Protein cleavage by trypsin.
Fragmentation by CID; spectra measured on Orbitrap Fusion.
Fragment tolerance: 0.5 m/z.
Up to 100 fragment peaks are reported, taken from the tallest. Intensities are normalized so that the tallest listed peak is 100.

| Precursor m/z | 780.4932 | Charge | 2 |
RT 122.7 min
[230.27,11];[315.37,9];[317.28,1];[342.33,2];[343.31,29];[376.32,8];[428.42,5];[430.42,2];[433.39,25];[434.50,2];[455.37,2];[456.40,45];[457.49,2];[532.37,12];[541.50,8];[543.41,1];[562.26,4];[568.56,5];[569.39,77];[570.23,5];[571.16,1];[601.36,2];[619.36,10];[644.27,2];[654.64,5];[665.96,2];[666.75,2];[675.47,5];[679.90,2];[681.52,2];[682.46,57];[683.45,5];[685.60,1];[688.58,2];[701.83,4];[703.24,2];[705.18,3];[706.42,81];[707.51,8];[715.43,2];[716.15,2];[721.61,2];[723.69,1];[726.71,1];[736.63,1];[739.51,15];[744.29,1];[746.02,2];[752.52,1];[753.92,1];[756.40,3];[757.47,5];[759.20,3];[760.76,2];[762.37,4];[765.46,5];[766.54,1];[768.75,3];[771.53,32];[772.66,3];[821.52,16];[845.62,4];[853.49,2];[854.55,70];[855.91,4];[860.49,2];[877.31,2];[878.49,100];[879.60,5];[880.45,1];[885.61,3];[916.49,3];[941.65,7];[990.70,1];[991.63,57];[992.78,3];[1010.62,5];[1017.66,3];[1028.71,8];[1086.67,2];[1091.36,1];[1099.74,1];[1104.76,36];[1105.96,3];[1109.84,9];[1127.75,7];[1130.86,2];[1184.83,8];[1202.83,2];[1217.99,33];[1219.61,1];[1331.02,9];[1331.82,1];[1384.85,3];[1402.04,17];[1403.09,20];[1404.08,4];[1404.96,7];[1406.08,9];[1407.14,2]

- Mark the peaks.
  376.32 [y1+], 433.39 [y2+], 532.37 [y3+], 619.36 [y4+], 706.42 [y5+], 821.52 [y6+], 878.49 [y7+], 991.63 [y8+], 1104.76 [y9+], 1217.99 [y10+], 343.31 [b1+], 456.40 [b2+], 569.39 [b3+], 682.46 [b4+], 739.51 [b5+], 854.55 [b6+], 941.65 [b7+], 1028.71 [b8+], 1127.75 [b9+], 1184.83 [b10+], 688.58 [y5-H2O+], 860.49 [y7-H2O+], 721.61 [b5-H2O+], 1010.62 [b8-H2O+], 1109.84 [b9-H2O+], 315.37 [a1+], 428.42 [a2+], 541.50 [a3+], 654.64 [a4+], 771.53 [p-H2O++], 434.50 [y2+ isotope], 457.49 [b2+ isotope], 570.23 [b3+ isotope], 683.45 [b4+ isotope], 707.51 [y5+ isotope], 879.60 [y7+ isotope], 992.78 [y8+ isotope]

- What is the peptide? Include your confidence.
  1. [+229.1629]-LLLIGDSSVGK[+229.1629] - almost certain, 99%